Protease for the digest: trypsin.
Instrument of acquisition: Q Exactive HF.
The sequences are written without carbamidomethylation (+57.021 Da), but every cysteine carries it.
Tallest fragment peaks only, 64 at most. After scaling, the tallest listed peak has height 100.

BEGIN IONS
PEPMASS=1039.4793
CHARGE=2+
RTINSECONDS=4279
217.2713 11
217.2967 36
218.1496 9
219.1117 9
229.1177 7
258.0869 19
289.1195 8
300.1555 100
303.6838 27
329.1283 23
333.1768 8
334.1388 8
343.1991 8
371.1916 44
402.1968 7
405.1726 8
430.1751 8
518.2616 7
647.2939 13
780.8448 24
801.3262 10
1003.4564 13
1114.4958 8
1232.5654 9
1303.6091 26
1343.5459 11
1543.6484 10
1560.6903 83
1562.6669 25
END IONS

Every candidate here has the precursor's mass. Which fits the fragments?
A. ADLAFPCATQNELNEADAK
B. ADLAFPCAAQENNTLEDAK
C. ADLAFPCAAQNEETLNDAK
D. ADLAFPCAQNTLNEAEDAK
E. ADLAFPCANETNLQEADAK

Pick A, ADLAFPCATQNELNEADAK.

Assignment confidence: 99%
Peaks accounted for:
218.1496,y2
219.1117,int(AF)
229.1177,int(DL)
300.1555,b3
329.1283,int(PCA)
333.1768,y3
343.1991,a4
371.1916,b4
430.1751,int(PCAT)
518.2616,b5
647.2939,y6
780.8448,y14²⁺
1003.4564,y9
1114.4958,y10-NH3
1232.5654,y11
1303.6091,y12
1543.6484,y14-NH3
1560.6903,y14